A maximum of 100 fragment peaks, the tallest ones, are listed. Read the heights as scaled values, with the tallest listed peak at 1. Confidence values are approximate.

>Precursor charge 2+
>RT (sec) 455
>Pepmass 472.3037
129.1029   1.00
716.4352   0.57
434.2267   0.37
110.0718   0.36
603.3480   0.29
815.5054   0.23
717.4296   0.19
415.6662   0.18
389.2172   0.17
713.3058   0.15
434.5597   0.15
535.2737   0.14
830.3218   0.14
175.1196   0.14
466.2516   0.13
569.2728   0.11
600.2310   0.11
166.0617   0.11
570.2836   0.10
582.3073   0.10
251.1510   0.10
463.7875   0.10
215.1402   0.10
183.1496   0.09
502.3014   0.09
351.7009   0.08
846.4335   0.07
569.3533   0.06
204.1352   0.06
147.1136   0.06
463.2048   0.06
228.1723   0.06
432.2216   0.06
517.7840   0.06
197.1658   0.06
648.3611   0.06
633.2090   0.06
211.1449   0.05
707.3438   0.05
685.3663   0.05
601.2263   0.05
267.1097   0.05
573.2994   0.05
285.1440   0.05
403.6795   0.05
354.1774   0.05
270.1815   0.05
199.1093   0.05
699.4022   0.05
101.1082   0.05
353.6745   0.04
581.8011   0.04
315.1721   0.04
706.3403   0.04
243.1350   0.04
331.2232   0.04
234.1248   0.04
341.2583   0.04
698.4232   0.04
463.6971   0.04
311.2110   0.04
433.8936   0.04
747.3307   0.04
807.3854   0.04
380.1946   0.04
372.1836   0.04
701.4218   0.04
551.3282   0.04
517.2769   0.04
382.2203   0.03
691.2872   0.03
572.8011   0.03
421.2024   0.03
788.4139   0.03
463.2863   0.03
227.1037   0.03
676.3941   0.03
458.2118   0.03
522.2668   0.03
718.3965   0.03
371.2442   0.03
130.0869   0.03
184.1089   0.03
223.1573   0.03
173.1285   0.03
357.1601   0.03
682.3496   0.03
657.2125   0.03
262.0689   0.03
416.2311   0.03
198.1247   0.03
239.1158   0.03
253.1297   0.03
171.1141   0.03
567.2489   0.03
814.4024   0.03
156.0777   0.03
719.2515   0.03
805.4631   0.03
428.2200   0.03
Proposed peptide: KVITIGQGK, 0.99
Monoisotopic mass: 942.5862 Da
Error: +7.0 ppm
Bond coverage: 7 of 8
Source protein: Histidine ammonia-lyase (hutH, A0A8S0WEK6)
Protein positions: 7-15
Species: Acididesulfobacillus acetoxydans
Stretches of unproven order: G6-Q7
Fragment ions:
a1	101.1082
y1-H2O	129.1029
y1-NH3	130.0869
y1	147.1136
y2	204.1352
b2-NH3	211.1449
b2	228.1723
y3-NH3	315.1721
b3	341.2583
y4	389.2172
p-NH3 2+	463.7875
y5	502.3014
y6	603.3480
y7-H2O	698.4232
y7-NH3	699.4022
y7	716.4352
y8	815.5054

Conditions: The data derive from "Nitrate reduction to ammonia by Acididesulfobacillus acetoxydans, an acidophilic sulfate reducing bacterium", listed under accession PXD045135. The biological source of the sample is Acididesulfobacillus acetoxydans. Conditions of this sample: strain: DSM 29876; material: cells; medium: anoxic basal medium with glycerol and yeast extract; time: mid-exponential phase; treatment: nitrate as electron acceptor (20 mM nitrate). The digesting enzyme was trypsin. Acquisition: HCD on Orbitrap Exploris 480.